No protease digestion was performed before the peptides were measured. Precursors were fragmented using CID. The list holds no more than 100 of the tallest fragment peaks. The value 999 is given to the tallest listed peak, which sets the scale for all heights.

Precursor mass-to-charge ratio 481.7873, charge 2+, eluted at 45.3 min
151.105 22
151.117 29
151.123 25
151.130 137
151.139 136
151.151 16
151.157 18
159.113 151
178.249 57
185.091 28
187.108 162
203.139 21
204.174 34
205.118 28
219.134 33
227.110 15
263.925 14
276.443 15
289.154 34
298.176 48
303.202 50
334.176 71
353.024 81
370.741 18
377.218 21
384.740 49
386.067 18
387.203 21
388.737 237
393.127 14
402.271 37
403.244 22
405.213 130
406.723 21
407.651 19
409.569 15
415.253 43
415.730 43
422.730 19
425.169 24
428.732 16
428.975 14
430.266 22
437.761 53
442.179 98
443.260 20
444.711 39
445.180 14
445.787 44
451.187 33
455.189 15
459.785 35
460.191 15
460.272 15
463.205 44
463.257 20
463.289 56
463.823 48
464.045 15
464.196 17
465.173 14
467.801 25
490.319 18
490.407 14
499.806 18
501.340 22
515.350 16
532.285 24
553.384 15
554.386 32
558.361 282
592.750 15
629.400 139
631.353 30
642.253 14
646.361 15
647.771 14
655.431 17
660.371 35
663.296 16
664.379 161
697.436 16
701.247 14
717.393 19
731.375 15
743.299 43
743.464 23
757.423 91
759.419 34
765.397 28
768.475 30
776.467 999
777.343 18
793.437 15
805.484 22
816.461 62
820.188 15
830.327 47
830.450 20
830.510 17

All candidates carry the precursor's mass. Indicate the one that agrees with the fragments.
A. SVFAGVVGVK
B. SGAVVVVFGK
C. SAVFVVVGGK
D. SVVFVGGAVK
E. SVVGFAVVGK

The answer is A, SVFAGVVGVK.

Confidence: 99%
What each peak is:
mz,ion
159.113,a2
187.108,b2
303.202,y3
334.176,b3
377.218,a4
387.203,b4-H2O
388.737,y8++
402.271,y4
405.213,b4
501.340,y5
558.361,y6
629.400,y7
660.371,b7
717.393,b8
776.467,y8
816.461,b9